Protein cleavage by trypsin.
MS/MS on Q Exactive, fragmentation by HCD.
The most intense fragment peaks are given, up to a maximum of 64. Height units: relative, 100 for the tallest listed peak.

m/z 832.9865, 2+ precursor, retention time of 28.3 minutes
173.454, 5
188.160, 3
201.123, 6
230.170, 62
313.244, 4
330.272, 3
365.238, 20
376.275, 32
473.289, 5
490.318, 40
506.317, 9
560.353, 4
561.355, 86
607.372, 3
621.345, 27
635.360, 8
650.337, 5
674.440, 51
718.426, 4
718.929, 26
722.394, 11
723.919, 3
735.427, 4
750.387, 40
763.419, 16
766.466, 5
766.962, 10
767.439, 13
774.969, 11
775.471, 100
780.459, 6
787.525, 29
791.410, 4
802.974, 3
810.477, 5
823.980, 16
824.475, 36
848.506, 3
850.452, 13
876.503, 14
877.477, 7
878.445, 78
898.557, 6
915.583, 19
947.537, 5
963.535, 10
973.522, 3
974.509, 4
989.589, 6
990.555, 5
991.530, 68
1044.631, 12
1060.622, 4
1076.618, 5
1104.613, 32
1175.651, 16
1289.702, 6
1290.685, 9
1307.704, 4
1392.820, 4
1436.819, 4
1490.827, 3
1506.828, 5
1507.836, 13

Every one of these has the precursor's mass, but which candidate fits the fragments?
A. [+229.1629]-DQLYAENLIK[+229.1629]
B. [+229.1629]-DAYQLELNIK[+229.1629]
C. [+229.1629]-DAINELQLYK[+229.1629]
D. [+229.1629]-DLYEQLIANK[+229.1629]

D, sequence [+229.1629]-DLYEQLIANK[+229.1629].

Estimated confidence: 99%
Peak annotations:
230.170 → tag ion
376.275 → y1
473.289 → y2-NH3
490.318 → y2
561.355 → y3
621.345 → b3
674.440 → y4
722.394 → a4
750.387 → b4
787.525 → y5
823.980 → prec-H2O++
824.475 → prec-NH3++
850.452 → a5
878.445 → b5
898.557 → y6-NH3
915.583 → y6
963.535 → a6
973.522 → b6-H2O
974.509 → b6-NH3
991.530 → b6
1044.631 → y7
1076.618 → a7
1104.613 → b7
1175.651 → b8
1289.702 → b9